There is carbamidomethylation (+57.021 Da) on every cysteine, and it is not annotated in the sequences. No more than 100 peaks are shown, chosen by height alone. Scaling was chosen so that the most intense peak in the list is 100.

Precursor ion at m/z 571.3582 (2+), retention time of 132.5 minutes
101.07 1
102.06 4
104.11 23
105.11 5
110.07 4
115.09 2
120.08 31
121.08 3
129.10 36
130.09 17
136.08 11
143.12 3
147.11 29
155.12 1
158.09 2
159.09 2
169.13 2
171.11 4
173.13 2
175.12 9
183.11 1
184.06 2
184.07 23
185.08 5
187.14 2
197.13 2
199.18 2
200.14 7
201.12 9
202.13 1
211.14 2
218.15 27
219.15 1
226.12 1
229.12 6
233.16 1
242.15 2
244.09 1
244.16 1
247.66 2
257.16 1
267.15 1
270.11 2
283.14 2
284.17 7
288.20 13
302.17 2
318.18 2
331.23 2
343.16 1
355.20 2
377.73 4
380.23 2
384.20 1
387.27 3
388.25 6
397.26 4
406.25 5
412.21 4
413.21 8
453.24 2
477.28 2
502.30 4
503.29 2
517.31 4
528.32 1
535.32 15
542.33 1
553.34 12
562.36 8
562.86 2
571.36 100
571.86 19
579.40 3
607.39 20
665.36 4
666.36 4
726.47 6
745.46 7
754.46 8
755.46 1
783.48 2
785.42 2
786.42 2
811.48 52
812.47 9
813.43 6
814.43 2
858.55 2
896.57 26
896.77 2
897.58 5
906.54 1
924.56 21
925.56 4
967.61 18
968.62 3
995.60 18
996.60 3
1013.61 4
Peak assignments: 120.08 Imm-F, 121.08 Imm-F+i, 129.10 y1-H2O, 130.09 y1-NH3, 143.12 int. GL-CO, 147.11 y1, 171.11 int. GL, 200.14 y2-H2O, 201.12 y2-NH3, 202.13 y2-NH3+i, 211.14 int. LP, 218.15 y2, 242.15 int. GLA, 267.15 b2-NH3, 284.17 b2, 318.18 int. LFG, 331.23 y3, 377.73 b6^2, 380.23 b3-NH3, 388.25 y4, 397.26 b3, 406.25 b7^2, 477.28 b4-NH3, 528.32 int. PLFGL, 535.32 y5, 562.36 precursor-H2O^2, 562.86 precursor-H2O^2+i, 571.36 precursor^2, 571.86 precursor^2+i, 579.40 a5, 607.39 b5, 726.47 a6, 745.46 y7, 754.46 b6, 755.46 b6+i, 783.48 a7, 811.48 b7, 858.55 y8, 896.57 a8, 897.58 a8+i, 924.56 b8, 925.56 b8+i, 967.61 a9, 968.62 a9+i, 995.60 b9, 996.60 b9+i
Peptide call: (fo)-VRLPLFGLAK
ID confidence: 85%
Other contenders: none of these (confidence 15%)
Chemical formula: C55H92N14O12
Monoisotopic mass: 1140.7019 Da
Mass error: -0.1 ppm
Share of listed intensity explained: 72%
Bond coverage: 7 of 9
Source protein: Periaxin (Prx, O55103)
Taxon: Mus musculus
Observed mass: 1140.702 Da
Order taken from the database: V1-R2, P4-L5

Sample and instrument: Sample source (organism): Mus musculus. Sample conditions: genotype: wild type; material: skeletal muscle; extract: integral membrane fraction (carbonate-extracted); time: adult. The protease here was trypsin.